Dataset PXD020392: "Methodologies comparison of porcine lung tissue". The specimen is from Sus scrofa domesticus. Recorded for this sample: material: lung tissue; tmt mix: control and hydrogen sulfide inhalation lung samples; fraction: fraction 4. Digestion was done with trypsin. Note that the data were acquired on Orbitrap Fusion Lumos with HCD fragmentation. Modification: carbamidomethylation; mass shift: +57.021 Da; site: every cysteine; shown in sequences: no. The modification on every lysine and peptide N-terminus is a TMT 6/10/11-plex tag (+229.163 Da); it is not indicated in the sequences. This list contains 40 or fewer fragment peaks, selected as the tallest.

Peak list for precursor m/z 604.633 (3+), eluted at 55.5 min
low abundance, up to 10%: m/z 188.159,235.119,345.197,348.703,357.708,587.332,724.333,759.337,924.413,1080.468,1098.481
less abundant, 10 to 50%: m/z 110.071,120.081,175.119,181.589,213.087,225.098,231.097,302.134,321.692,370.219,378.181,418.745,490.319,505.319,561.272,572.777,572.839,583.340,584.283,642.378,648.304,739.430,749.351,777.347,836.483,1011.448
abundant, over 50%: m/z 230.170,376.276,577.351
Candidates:
* DESSEFSSHSNK (confidence 99%)
Formula: C70[13C]8H120N18[15N]2O29
Matched intensity: 60%
Protein's organism: Sus scrofa
Residues whose order the peaks leave open: E2-S3
Annotated peaks:
110.07,H immonium
120.08,F immonium
225.10,internal-SH
230.17,tag ion
345.20,b1
348.70,y4-H2O(2+)
357.71,y4(2+)
376.28,y1
490.32,y2
561.27,b3
577.35,y3
648.30,b4
749.35,a5
759.34,b5-H2O
777.35,b5
924.41,b6
1011.45,b7
1080.47,b8-H2O
1098.48,b8